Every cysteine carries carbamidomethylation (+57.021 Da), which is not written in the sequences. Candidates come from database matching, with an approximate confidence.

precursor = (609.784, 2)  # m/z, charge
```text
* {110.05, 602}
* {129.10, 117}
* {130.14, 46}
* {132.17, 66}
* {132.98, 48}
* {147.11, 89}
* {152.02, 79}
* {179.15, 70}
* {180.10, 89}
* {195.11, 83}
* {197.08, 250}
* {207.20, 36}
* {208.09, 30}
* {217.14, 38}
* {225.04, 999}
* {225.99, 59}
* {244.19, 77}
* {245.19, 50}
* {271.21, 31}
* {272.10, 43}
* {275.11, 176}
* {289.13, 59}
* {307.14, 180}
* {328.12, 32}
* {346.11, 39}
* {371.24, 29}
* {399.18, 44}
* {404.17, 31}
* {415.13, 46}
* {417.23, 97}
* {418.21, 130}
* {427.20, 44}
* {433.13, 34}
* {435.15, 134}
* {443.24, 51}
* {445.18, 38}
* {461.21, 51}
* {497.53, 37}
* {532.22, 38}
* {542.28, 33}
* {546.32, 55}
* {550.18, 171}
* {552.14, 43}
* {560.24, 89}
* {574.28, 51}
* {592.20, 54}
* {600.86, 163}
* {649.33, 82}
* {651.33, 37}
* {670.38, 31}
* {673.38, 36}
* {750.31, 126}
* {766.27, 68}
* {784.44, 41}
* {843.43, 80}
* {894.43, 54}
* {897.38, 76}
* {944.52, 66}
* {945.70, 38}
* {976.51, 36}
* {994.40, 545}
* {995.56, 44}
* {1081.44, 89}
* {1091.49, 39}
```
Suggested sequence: HSPFTVDQCK (99%)
PTMs: only the fixed ones; Formula: C52H79N15O17S; Calculated mass: 1217.5499 Da; Backbone bonds with an ion: 9 of 9; Protein match: DUF4376 domain-containing protein (SPN3US_0161, G5DEQ4); Location: 169-178; Species: Salmonella phage; Measured neutral mass: 1217.553 Da; Order not fixed by the main ion series: none
Peak annotations: {"y(1)-18": 129.10, "y(1)": 147.11, "a(2)": 197.08, "b(2)": 225.04, "y(2)-18": 289.13, "y(2)": 307.14, "y(3)-18": 417.23, "y(3)-17": 418.21, "y(3)": 435.15, "a(5)": 542.28, "y(4)": 550.18, "b(5)-18": 552.14, "prec-18^2": 600.86, "y(5)": 649.33, "b(6)-18": 651.33, "y(6)": 750.31, "b(7)-18": 766.27, "b(7)": 784.44, "b(8)-18": 894.43, "y(7)": 897.38, "y(8)-18": 976.51, "y(8)": 994.40, "y(8) 13C": 995.56, "y(9)": 1081.44}

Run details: Derived from Salmonella phage SPN3US. Conditions of this sample: material: cells; medium: M9CA medium with glucose. The protease used was trypsin. MS/MS acquired on Orbitrap Fusion Lumos. Fragments were measured at unit resolution, so match them within 0.5 m/z.